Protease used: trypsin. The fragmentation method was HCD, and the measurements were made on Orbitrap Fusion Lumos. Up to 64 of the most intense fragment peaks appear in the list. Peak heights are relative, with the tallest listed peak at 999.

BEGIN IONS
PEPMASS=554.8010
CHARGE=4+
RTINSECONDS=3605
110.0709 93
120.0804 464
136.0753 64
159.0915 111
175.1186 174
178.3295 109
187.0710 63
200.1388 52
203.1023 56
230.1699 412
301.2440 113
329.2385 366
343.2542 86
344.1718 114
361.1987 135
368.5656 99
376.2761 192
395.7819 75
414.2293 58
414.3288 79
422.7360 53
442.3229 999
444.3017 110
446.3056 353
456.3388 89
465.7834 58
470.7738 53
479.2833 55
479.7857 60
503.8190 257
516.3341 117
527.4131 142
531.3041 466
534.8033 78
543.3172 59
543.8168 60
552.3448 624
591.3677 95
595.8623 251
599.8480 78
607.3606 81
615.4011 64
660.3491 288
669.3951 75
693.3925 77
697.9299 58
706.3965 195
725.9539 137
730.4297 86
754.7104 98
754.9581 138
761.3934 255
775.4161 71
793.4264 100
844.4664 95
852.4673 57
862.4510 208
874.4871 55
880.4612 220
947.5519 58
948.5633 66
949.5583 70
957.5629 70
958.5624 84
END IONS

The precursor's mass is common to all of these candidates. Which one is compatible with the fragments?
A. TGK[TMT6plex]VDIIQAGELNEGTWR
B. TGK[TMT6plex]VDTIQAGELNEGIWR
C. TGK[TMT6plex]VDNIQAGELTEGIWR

Answer C: TGK[TMT6plex]VDNIQAGELTEGIWR. b and y ions that find a matching peak: 5 for A, 7 for B and 14 for C.

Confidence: very high
Assigned peaks: y4 at 531.3041, cleaved tag at 230.1699, y5 at 660.3491, y6 at 761.3934, y1 at 175.1186, y2 at 361.1987, b3 at 516.3341, y2-NH3 at 344.1718, W immonium at 159.0915, b6 at 844.4664, b5 at 730.4297, b7 isotope at 958.5624, b8-NH3 2+ at 534.8033, b7 at 957.5629, b4 at 615.4011, b7 2+ isotope at 479.7857, b8 2+ isotope at 543.8168, b8 2+ at 543.3172, b6-NH3 2+ at 414.2293, b7 2+ at 479.2833, y7 at 874.4871, b6 2+ at 422.7360, b7-NH3 2+ at 470.7738